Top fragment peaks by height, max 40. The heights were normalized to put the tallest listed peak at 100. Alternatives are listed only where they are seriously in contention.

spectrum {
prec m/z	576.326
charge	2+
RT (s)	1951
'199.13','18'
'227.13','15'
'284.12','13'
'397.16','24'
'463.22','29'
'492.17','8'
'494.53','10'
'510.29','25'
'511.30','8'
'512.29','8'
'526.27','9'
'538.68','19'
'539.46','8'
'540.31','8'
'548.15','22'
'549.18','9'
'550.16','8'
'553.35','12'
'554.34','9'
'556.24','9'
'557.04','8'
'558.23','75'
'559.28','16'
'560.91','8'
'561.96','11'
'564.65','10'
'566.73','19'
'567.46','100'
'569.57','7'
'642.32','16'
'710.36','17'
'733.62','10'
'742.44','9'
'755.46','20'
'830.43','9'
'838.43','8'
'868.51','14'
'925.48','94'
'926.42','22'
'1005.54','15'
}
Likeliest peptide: LISQEALLHQ, almost certain
Chemical formula: C51H86N14O16; Calculated monoisotopic mass: 1150.6346 Da; Intensity explained: 59%; Bond coverage: 7 of 9; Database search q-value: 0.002; Precursor neutral mass: 1150.637 Da; Peptide ends: one end was not made by the enzyme; Residues whose order the peaks leave open: E5-A6
Interpreted peaks: 284.12 y2+, 397.16 y3+, 510.29 y4+, 710.36 y6+, 838.43 y7+, 925.48 y8+, 463.22 y8++, 227.13 b2+, 642.32 b6+, 755.46 b7+, 868.51 b8+, 1005.54 b9+, 553.35 b5-H2O+, 199.13 a2+, 567.46 precursor-H2O++, 511.30 y4+ 13C, 926.42 y8+ 13C

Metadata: Sample conditions: run type: standard; material: synthetic tryptic peptide pool. Note that the data were acquired on Orbitrap Fusion ETD with CID fragmentation. Fragments were measured at unit resolution, so match them within 0.5 m/z. Source: synthetic peptides.